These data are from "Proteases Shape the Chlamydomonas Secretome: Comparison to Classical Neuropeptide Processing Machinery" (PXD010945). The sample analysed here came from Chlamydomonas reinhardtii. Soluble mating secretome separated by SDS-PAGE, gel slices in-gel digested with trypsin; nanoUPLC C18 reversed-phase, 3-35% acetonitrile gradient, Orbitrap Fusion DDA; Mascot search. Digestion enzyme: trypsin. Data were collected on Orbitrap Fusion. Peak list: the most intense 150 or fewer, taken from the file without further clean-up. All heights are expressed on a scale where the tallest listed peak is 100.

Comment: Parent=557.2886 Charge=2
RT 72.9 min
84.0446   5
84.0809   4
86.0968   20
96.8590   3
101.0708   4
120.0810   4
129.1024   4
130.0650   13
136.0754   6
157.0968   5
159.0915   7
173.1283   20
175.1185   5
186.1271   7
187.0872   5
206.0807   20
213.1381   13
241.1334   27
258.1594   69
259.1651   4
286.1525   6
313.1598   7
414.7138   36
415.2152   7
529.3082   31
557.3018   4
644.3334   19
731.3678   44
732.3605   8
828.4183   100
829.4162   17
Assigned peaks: 175.1185: y1, 529.3082: y5, 644.3334: y6, 731.3678: y7, 828.4183: y8, 414.7138: y8++, 286.1525: b2, 258.1594: a2, 86.0968: L/I immonium, 159.0915: W immonium, 259.1651: a2 M+1, 415.2152: y8++ M+1, 829.4162: y8 M+1
Leading candidate: WVPSDGSPIR 99%
Monoisotopic mass: 1112.5615 Da | Intensity explained: 70% | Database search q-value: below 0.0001 | Species: Chlamydomonas reinhardtii | Measured neutral mass: 1112.563 Da